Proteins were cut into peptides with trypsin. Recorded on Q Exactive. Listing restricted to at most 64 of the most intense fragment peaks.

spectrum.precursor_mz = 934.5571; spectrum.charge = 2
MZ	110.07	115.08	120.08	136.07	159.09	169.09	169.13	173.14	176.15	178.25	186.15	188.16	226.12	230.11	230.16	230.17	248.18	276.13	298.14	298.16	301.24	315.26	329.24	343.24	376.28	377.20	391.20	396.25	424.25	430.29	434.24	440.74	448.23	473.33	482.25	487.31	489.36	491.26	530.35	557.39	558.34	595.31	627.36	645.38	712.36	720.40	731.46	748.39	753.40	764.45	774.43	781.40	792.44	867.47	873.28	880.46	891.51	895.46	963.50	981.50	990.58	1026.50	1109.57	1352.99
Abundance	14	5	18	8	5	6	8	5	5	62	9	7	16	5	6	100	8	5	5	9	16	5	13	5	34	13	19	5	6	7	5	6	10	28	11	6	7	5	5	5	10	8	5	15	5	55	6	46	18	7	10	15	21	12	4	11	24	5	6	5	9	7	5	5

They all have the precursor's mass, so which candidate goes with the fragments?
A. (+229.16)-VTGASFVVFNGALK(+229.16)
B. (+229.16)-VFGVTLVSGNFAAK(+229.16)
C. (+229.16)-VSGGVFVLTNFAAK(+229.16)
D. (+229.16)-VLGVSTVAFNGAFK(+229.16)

The peptide is (+229.16)-VTGASFVVFNGALK(+229.16) (A). b and y ions matched: 11 for A, 2 for B, 2 for C and 2 for D.

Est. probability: 99%
Assignments: 376.28 -> y1; 489.36 -> y2; 731.46 -> y5; 329.24 -> b1; 430.29 -> b2; 487.31 -> b3; 558.34 -> b4; 645.38 -> b5; 792.44 -> b6; 891.51 -> b7; 990.58 -> b8; 627.36 -> b5-H2O; 774.43 -> b6-H2O; 301.24 -> a1; 530.35 -> a4; 764.45 -> a6; 230.11 -> int. TGA; 120.08 -> Imm-F; 230.17 -> whole tag